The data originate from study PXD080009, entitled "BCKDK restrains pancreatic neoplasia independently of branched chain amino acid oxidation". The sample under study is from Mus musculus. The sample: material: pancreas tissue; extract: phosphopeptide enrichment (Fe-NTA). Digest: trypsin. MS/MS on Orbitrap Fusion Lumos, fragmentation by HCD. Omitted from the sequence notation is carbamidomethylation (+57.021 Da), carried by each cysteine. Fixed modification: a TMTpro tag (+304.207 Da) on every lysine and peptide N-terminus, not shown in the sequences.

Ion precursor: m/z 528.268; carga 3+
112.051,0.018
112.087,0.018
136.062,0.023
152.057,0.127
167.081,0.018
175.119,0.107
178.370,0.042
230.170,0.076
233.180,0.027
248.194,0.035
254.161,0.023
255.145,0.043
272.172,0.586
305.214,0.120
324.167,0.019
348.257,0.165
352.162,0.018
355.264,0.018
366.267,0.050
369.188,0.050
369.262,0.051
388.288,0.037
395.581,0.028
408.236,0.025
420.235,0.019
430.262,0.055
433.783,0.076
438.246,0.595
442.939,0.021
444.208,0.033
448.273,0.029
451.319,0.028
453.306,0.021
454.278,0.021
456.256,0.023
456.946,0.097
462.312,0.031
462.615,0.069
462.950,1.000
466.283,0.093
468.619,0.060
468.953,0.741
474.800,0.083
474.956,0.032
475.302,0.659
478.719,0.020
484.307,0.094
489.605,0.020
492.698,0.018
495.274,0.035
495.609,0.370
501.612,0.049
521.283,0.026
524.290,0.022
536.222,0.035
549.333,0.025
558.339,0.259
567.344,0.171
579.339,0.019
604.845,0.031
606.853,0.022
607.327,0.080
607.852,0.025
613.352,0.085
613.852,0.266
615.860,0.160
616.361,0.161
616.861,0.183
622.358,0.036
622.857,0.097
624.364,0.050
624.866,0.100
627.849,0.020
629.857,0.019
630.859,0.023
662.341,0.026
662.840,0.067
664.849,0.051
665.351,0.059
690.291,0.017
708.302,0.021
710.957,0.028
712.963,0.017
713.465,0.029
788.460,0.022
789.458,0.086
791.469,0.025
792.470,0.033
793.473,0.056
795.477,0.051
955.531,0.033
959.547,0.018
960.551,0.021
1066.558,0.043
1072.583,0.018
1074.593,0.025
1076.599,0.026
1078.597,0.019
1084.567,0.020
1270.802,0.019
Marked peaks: 175.119 = y1; 272.172 = y2; 536.222 = y4; 369.262 = b1(2+); 433.783 = b2(2+); 524.290 = b3(2+); 254.161 = y2-H2O; 255.145 = y2-NH3; 438.246 = y4-H3PO4; 475.302 = b3-H3PO4(2+); 607.327 = b5-H3PO4(2+); 495.609 = p-H3PO4(3+); 112.087 = immonium R-NH3; 305.214 = tag ion
Call: KET[Phospho]PS[Phospho]PR
ID confidence: 99%
Elemental formula: C50[13C]14H111N13[15N]4O24P2 | Calculated mass: 1581.7814 Da | Explained intensity: 31% | Cleavages seen: 5 of 6 | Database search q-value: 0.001 | Organism: Mus musculus | Measured neutral mass: 1581.782 Da